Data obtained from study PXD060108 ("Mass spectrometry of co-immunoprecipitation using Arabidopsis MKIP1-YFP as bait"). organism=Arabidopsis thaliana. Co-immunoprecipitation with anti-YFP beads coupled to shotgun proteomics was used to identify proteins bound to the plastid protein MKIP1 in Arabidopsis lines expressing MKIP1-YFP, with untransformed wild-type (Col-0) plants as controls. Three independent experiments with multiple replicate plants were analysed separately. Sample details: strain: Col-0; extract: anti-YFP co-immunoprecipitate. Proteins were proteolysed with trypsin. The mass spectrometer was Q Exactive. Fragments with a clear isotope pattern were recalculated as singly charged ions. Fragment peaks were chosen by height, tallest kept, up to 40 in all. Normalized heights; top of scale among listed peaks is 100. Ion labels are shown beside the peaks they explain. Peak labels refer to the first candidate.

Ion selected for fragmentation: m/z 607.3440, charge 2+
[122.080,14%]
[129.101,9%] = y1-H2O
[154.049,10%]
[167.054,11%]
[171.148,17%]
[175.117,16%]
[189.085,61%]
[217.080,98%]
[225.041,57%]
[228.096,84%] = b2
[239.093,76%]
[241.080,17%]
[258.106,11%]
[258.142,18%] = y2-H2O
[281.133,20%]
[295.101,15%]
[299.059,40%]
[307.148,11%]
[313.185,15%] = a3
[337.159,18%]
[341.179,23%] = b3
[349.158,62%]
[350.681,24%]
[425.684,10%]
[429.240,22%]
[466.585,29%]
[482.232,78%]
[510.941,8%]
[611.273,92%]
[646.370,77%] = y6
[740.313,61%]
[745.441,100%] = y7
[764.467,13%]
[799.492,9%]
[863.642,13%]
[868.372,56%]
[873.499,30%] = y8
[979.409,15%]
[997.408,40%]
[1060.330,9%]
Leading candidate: (ac)-ANLQVSGILEK
Assignment confidence: good, 90%
Modified residues: acetylation on the N-terminus
Elemental formula: C53H92N14O18
Theoretical neutral mass: 1212.6714 Da
Precursor mass error: +1.7 ppm
Explained intensity: 26%
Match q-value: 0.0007
Precursor neutral mass: 1212.673 Da